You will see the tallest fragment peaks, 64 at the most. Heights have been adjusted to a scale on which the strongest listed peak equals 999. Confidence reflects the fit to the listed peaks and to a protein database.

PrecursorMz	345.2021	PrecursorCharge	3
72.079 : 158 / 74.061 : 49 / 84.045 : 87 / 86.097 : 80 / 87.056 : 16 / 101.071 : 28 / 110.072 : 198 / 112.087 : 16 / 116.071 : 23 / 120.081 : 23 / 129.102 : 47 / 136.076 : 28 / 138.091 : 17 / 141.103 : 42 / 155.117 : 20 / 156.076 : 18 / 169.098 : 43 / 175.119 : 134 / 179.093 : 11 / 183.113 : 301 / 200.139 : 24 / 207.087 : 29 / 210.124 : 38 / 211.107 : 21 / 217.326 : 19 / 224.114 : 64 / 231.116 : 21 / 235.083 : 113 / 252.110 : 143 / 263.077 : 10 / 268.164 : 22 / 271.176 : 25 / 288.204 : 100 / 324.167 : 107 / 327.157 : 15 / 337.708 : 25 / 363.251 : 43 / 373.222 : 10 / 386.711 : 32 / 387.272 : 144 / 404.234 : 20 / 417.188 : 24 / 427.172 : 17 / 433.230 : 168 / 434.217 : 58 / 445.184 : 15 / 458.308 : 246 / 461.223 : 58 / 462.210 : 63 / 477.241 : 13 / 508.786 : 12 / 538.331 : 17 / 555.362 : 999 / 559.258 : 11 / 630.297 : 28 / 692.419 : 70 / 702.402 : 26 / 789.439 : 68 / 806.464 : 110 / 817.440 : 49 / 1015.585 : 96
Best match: QVNHPAVLR, confident
Modified residues: none; Chemical formula: C45H76N16O12; Theoretical neutral mass: 1032.5829 Da; Intensity explained: 70%; Species: Homo sapiens; Precursor neutral mass: 1032.584 Da; Order taken from the database: Q1-V2
Matched peaks: 555.362 is y5, 458.308 is y4, 110.072 is imm H, 72.079 is imm V, 387.272 is y3, 252.110 is int NH, 175.119 is y1, 806.464 is y7, 324.167 is b6(2+), 288.204 is y2, 84.045 is imm Q-NH3, 86.097 is imm L/I, 692.419 is y6, 789.439 is y7-NH3, 224.114 is int NH-CO, 462.210 is b4-NH3, 461.223 is b4-H2O, 169.098 is int PA, 141.103 is int PA-CO, 210.124 is b2-H2O, 630.297 is b6-NH3, 101.071 is a1, 271.176 is y2-NH3, 200.139 is a2, 268.164 is int PAV, 211.107 is b2-NH3, 231.116 is b4-H2O(2+), 538.331 is y5-NH3, 112.087 is imm R-NH3, 87.056 is imm N, 559.258 is b5-NH3

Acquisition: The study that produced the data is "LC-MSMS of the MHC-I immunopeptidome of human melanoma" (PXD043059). The biological source of the sample is Homo sapiens. Sample details: extract: MHC class I immunoprecipitated peptides. No digest: the peptides were measured without adding a protease. Mass spectrometer used: orbitrap.